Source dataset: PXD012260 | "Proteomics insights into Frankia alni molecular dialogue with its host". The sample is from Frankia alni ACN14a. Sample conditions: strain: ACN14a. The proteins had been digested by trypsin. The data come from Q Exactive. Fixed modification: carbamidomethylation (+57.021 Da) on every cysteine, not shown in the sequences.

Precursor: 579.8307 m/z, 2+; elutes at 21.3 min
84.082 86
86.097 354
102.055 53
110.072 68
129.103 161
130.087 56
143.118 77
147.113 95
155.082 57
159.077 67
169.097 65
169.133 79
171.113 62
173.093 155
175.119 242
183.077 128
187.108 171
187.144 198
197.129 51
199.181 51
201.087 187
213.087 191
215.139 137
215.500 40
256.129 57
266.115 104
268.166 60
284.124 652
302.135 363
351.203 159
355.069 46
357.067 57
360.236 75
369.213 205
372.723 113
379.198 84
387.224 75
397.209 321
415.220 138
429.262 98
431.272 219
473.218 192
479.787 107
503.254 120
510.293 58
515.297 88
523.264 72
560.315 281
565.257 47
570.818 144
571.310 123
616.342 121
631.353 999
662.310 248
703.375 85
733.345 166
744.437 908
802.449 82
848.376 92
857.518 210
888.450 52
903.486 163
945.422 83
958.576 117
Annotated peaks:
84.082 → Imm-K-17
86.097 → Imm-L/I
102.055 → a1
129.103 → y1-18
130.087 → y1-17
147.113 → y1
173.093 → a2
183.077 → b2-18
187.144 → int TI-28
197.129 → int TI-18
201.087 → b2
215.139 → int TI
284.124 → b3-18
302.135 → b3
360.236 → y3
372.723 → y7(2+)
387.224 → a4
397.209 → b4-18
415.220 → b4
429.262 → y8(2+)
431.272 → y4
479.787 → y9(2+)
510.293 → b5-18
560.315 → y5
570.818 → parent-18(2+)
571.310 → parent-17(2+)
631.353 → y6
744.437 → y7
857.518 → y8
958.576 → y9
Possible identities:
1. EATIIAEAGRK (prob. 0.90)
Precursor mass error: +5.5 ppm
Cleavages seen: 8 of 10
Protein: Protein translocase subunit SecA (secA, Q0RR55)
Organism: Frankia alni
Observed mass: 1157.647 Da
Residues the ladder does not order: E1-A2, G9-R10
Likely co-fragmented peptide: DVPDAPSTSDR [z=2] - y1 175.119, y5 565.257, y6 662.310, y7 733.345, y8 848.376, y9 945.422